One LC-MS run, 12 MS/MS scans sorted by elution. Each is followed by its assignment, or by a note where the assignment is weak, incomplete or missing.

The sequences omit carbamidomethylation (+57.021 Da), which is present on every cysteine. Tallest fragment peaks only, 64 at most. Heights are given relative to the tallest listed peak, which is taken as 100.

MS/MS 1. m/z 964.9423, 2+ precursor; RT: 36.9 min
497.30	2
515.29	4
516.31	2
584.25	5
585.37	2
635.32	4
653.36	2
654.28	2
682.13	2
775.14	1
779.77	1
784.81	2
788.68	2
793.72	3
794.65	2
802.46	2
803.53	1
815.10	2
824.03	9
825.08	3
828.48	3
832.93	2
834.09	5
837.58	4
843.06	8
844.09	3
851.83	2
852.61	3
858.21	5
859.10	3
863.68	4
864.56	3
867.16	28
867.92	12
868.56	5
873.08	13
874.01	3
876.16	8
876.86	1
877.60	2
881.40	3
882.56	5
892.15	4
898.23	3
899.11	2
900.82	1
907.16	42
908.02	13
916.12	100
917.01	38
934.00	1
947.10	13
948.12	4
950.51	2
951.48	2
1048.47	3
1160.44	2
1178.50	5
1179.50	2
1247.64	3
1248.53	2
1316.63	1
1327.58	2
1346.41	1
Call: SPAEAKS(ph)PAEAKS(ph)PATVK
Reliability: 85%
Calculated mass: 1927.8693 Da
Share of listed intensity explained: 37%
Organism: Mus musculus
Residues whose order the peaks leave open: S1-P2, E4-S7, P8-E10, A11-S13, P14-K18
Matched peaks: y5+ 515.29; y8+ +AKS(ph) 881.40; y11+ +PAE 1178.50; y15++ 837.58; y16++ +A 873.08; b10+ 1048.47; y16-H3PO4++ 824.03; b7-H3PO4+ 653.36; b10-H3PO4+ 950.51; b13-H3PO4+ 1316.63; b17-H3PO4++ 843.06; p-H3PO4++ 916.12; y11+ M+1 1179.50

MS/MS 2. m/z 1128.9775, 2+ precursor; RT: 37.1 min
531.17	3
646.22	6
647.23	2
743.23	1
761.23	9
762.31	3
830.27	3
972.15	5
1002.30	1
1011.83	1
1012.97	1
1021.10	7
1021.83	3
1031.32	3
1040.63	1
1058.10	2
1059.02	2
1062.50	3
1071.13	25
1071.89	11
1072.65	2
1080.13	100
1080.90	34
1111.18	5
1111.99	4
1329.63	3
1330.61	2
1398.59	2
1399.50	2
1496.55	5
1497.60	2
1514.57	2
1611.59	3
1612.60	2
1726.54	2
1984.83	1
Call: TDRGTDDS(ph)PKNSQEDLQDR
Reliability: 85%
Calculated mass: 2255.9292 Da
Share of listed intensity explained: 56%
Residues whose order the peaks leave open: T1-D2, R3-D7, P9-D15, L16-R19
Matched peaks: y11+ 1329.63; y12+ +S(ph) 1496.55; y17++ 1021.10; b7+ 761.23; b15+ 1726.54; y12-H3PO4+ 1398.59; y17-H3PO4++ 972.15; b7-H2O+ 743.23; b8-H3PO4+ 830.27; b18-H3PO4+ 1984.83; p-H3PO4++ 1080.13; b7+ M+1 762.31; y11+ M+1 1330.61; y12+ M+1 1497.60

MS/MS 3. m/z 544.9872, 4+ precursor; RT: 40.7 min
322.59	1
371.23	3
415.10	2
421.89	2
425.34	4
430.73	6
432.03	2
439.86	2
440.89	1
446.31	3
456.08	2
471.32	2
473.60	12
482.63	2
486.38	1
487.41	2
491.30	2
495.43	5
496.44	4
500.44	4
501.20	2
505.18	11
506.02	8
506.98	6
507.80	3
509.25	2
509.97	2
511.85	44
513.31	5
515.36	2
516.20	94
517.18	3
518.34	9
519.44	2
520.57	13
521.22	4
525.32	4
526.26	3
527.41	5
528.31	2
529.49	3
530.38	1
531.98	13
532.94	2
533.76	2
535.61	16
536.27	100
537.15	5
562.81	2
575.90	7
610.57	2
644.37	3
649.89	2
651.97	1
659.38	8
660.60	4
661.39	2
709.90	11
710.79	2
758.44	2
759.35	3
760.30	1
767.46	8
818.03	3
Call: REEQTDTSDGES(ph)VTHHIR
Reliability: 45%
Alternative assignments: REEQTDTSDGESVT(ph)HHIR 30%; REEQTDTS(ph)DGESVTHHIR 20%
Too few site-determining ions to place the modification firmly.
Organism: Mus musculus
Matched peaks for the leading candidate: y3+ +HIR 425.34; y12++ 709.90; y12+++ 473.60; y13+++ +D 511.85; b5+ 644.37; b9++ 531.98; y11++ or b12-H3PO4++ 659.38; p-H3PO4++++ 520.57

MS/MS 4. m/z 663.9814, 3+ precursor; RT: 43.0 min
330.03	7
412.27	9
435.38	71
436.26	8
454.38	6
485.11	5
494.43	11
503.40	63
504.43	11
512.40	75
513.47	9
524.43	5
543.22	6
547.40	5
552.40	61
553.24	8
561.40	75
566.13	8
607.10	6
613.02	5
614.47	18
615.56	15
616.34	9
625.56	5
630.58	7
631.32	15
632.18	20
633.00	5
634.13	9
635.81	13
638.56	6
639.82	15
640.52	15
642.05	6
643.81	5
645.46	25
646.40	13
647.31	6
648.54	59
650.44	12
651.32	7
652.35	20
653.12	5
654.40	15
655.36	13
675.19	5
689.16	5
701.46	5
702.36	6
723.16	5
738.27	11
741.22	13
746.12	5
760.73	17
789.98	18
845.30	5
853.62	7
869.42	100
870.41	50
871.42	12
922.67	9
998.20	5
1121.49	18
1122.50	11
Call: RSSQPS(ph)PTTVPASDSPPAK
Reliability: 75%
Matched peaks: y4+ 412.27; y6+ +DS 614.47; y7+ +S 701.46; y9+ +PA 869.42; y9++ 435.38; y13++ 634.13; b6+ 723.16; b10+ 1121.49; b10++ 561.40; b12++ +PA 645.46; b15++ +SDS 789.98; b18++ +PPA 922.67; b10-H2O++ 552.40; b13-H3PO4++ 639.82; b15-H3PO4++ 741.22; p-H3PO4+++ 631.32; y9+ M+1 870.41; b10+ M+1 1122.50

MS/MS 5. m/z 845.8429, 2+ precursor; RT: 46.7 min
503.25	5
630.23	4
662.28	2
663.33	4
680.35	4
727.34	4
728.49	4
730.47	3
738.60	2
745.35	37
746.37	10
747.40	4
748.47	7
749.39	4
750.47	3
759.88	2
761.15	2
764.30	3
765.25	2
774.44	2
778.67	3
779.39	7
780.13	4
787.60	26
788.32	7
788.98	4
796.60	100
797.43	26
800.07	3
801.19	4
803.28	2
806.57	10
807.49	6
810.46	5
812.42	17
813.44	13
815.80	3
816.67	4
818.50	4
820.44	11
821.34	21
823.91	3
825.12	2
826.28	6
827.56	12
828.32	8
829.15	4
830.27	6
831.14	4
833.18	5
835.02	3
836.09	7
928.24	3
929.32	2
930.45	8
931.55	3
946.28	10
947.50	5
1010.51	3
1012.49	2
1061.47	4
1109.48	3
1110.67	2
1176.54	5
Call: S(ph)M(ox)SLDMGQPSQANTK
Reliability: 60%
Alternative assignments: SM(ox)S(ph)LDMGQPSQANTK 25%
Too few site-determining ions to place the modification firmly.
Organism: Mus musculus
Matched peaks for the leading candidate: y7+ 745.35; y9+ +GQ 930.45; y10+ +M 1061.47; y11+ +D 1176.54; b6+ 761.15; b8+ +GQ 946.28; y7-H2O+ 727.34; b6-H3PO4+ 663.33; b8-H2O+ 928.24; p-H3PO4++ 796.60; y7+ M+1 746.37; y9+ M+1 931.55

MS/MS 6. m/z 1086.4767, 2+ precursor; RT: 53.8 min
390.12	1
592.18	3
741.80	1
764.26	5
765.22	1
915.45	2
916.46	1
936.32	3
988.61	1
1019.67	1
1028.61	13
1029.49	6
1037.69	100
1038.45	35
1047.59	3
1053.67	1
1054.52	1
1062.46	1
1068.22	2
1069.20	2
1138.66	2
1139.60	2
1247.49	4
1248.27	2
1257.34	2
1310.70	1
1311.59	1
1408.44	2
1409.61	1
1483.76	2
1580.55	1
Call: FGEAVVVGRPGS(ph)GDGDSDQSR
Reliability: 90%
Calculated mass: 2170.9281 Da
Share of listed intensity explained: 60%
Organism: Mus musculus
Residues whose order the peaks leave open: F1-R9, P10-S12, G13-D14, G15-D16, S17-D18, Q19-R21
Matched peaks: y3+ +QSR 390.12; y5+ +SD 592.18; y7+ +GD 764.26; y9+ +GD 936.32; b9+ 915.45; b16+ 1580.55; y11-H3PO4+ 1062.46; b12-H3PO4+ 1138.66; b14-H3PO4+ 1310.70; p-H3PO4++ 1037.69; y7+ M+1 765.22; b9+ M+1 916.46; b14-H3PO4+ M+1 1311.59

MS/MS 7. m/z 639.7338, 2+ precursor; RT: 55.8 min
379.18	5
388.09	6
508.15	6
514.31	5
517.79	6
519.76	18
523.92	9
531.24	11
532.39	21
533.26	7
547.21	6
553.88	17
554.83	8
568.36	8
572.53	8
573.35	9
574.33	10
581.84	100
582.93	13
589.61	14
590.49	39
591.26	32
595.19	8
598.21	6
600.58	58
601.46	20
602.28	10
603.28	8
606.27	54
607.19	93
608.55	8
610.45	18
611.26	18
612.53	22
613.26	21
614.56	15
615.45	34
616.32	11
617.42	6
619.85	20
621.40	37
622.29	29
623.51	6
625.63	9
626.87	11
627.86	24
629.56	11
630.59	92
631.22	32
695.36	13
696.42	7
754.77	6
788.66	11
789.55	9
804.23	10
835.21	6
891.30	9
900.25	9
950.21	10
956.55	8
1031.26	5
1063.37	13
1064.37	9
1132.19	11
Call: (pyro)-QEFSS(ph)EEMTK
Reliability: 70%
Alternative assignments: (pyro)-QEFS(ph)SEEMTK 25%
Too few site-determining ions to place the modification firmly.
Matched peaks for the leading candidate: y3+ +MTK 379.18; y4+ +E 508.15; y6+ +S(ph)E 804.23; y7+ +S 891.30; y8++ +F 519.76; b3+ +(pyro)-QEF 388.09; b7+ 900.25; b8+ +M 1031.26; b9+ +T 1132.19; p-H3PO4++ 590.49; p-H2O++ 630.59

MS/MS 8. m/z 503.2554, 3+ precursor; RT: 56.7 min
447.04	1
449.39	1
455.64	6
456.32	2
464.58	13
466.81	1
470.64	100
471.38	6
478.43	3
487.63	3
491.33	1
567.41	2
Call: S(ph)PNTAILIKDEAR
Reliability: 55%
Matched peaks: p-H3PO4+++ 470.64

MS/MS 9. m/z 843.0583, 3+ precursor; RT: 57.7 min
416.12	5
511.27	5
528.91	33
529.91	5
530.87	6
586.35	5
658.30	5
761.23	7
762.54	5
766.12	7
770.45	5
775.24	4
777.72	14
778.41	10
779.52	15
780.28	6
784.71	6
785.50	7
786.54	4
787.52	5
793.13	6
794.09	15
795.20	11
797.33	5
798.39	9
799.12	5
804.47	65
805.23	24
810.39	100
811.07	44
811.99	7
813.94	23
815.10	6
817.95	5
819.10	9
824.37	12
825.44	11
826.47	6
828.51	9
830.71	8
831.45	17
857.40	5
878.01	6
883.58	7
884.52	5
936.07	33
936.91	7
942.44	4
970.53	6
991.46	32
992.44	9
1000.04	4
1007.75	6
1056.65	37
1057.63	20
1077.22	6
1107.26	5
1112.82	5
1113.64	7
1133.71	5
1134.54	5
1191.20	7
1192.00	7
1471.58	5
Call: SGSALLQSQSS(ph)TEDPKDEPTELK
Reliability: 45%
Alternative assignments: SGSALLQSQS(ph)STEDPKDEPTELK 25%; SGSALLQSQSST(ph)EDPKDEPTELK 20%
Too few site-determining ions to place the modification firmly.
Organism: Mus musculus
Matched peaks for the leading candidate: y7+ 831.45; y9++ +PK 528.91; y10++ +D 586.35; y14++ 828.51; y16++ +SQ 936.07; y17++ +Q 1000.04; y21++ 1192.00; b14+ 1471.58; b21++ 1134.54; b22++ +L 1191.20; y14-H3PO4++ 779.52; y18-H3PO4++ 1007.75; b6-H2O+ 511.27; b17-H3PO4++ 857.40; b19-H3PO4++ 970.53; y9+ or y18++ 1056.65; p-H3PO4+++ 810.39

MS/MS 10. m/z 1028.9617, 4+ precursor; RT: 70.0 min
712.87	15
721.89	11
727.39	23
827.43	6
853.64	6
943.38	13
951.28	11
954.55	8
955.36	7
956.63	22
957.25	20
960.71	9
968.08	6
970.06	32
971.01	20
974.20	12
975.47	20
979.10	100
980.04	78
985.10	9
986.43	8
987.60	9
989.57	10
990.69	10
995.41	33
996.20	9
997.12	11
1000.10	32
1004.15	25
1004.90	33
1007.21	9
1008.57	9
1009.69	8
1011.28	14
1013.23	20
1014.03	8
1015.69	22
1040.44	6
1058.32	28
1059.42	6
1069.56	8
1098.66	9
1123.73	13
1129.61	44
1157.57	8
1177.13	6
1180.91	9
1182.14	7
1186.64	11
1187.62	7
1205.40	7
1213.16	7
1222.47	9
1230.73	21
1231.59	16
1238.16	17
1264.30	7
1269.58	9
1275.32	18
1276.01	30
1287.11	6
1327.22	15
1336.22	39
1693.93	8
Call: ESES(ph)EAKLDGETASDSESRAETAPLPTSVDDTPEVLNR
Reliability: 20%
Alternative assignments: ES(ph)ESEAKLDGETASDSESRAETAPLPTSVDDTPEVLNR 15%; ESESEAKLDGETAS(ph)DSESRAETAPLPTSVDDTPEVLNR 15%; ESESEAKLDGETASDS(ph)ESRAETAPLPTSVDDTPEVLNR 15%
Too few site-determining ions to place the modification firmly.
Matched peaks for the leading candidate: y6+ 727.39; y8+ +DT 943.38; y9+ +D 1058.32; y10+ +V 1157.57; y29+++ 1015.69; b25++ 1336.22; b27+++ +PT 957.25; b32++ 1693.93; b32+++ 1129.61; y9-H2O+ 1040.44; b25-H3PO4++ 1287.11; y13++ or y20-H2O+++ 721.89; y19++ or b29-H2O+++ 1013.23; b24-H3PO4++ or b23++ 1230.73; p-H3PO4++++ 1004.90; y9+ M+1 1059.42

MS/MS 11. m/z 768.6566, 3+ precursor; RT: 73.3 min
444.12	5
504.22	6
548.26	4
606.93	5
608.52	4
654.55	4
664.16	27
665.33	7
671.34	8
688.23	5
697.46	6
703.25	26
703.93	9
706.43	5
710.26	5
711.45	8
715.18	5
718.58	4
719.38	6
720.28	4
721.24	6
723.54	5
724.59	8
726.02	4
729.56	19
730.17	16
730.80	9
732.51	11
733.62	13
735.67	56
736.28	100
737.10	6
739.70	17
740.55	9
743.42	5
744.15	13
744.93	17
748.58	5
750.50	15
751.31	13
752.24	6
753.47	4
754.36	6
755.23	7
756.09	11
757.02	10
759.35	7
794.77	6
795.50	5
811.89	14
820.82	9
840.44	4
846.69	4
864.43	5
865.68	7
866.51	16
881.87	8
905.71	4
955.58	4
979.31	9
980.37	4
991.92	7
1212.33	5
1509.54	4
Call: VENGS(ph)LCDQEIDSICSIER
Reliability: 90%
Calculated mass: 2302.9447 Da
Share of listed intensity explained: 32%
Organism: Mus musculus
Residues whose order the peaks leave open: V1-C7, D8-E10, S13-I14, S16-R19
Matched peaks: y4+ 504.22; y5+ +C 664.16; y7+ +SI 864.43; y8+ +D 979.31; b7+ 840.44; b10+ +DQE 1212.33; b10++ 606.93; b14++ 820.82; y6-H2O+ 759.35; b13-H2O+ 1509.54; b14-H2O++ 811.89; b17-H2O++ 991.92; p-H3PO4+++ 736.28; y5+ M+1 665.33; y8+ M+1 980.37

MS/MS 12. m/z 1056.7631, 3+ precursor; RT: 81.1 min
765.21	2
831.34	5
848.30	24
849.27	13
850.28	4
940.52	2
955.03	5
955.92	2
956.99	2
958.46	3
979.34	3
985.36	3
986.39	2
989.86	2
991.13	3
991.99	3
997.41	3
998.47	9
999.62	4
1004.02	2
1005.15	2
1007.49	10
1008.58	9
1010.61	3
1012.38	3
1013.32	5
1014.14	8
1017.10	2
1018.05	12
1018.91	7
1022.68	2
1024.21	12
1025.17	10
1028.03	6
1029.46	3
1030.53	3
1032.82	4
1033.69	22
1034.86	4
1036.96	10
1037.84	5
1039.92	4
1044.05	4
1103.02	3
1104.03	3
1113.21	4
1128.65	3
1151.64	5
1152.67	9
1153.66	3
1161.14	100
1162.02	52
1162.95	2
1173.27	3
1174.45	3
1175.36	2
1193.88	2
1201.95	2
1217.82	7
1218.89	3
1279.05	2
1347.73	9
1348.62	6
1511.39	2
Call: NCEAPYIPEVSS(ph)PTDTSNFDVDDDCLK
Reliability: 65%
Alternative assignments: NCEAPYIPEVS(ph)SPTDTSNFDVDDDCLK 10%; NCEAPYIPEVSSPT(ph)DTSNFDVDDDCLK 5%
Too few site-determining ions to place the modification firmly.
Matched peaks for the leading candidate: y6+ 765.21; y8+ +DV 979.34; y16++ 955.03; y17++ +S 998.47; y20++ +PEV 1161.14; y23++ +PYI 1347.73; b7+ 848.30; p-H3PO4+++ 1024.21; b7+ M+1 849.27

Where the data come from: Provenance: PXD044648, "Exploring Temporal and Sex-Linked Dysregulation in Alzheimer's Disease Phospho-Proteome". Biological source: Mus musculus. The sample: material: hippocampus; time: 9 months of age; extract: TiO2-enriched phosphopeptides. Proteins were cut into peptides with trypsin. Spectra were recorded on LTQ Orbitrap Elite using CID fragmentation. Fragment masses are of low resolution, good to about 0.5 m/z.